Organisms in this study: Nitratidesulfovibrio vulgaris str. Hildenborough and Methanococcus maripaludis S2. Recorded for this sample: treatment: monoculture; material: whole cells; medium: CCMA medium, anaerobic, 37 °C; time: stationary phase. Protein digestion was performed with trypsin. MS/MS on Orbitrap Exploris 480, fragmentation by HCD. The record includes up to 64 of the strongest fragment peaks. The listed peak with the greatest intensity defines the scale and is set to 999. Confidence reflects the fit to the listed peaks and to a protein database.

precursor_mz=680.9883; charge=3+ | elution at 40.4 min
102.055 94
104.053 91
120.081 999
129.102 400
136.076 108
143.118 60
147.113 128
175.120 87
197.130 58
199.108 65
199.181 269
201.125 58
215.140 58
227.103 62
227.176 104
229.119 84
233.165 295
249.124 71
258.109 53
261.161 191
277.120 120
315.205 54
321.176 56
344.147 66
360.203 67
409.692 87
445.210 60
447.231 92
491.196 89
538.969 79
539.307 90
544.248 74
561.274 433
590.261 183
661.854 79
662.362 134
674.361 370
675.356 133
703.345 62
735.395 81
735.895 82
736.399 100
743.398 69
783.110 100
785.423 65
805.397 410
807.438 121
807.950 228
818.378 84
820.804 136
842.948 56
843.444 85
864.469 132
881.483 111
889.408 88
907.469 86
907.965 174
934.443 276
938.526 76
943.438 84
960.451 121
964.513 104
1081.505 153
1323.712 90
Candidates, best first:
1) M(ox)NTQVIDAAFEMINSGQR, 50%
2) M(ox)NTQVLDAAFEMINSGQR, 50%
Mass alone cannot separate the I and L versions.
Observed mass: 2039.943 Da
Fragment assignments (best match): immonium E = 102.055, immonium M = 104.053, immonium F = 120.081, y1 = 175.120, int ID-CO = 201.125, int ID = 229.119, int FE-CO = 249.124, int DAA = 258.109, int FE = 277.120, y3 = 360.203, y4 = 447.231, b4 = 491.196, y5-NH3 = 544.248, y5 = 561.274, b5 = 590.261, y6 = 674.361, a6 = 675.356, b6 = 703.345, y7 = 805.397, b7 = 818.378, b8 = 889.408, y8 = 934.443, b9-NH3 = 943.438, b9 = 960.451, y9 = 1081.505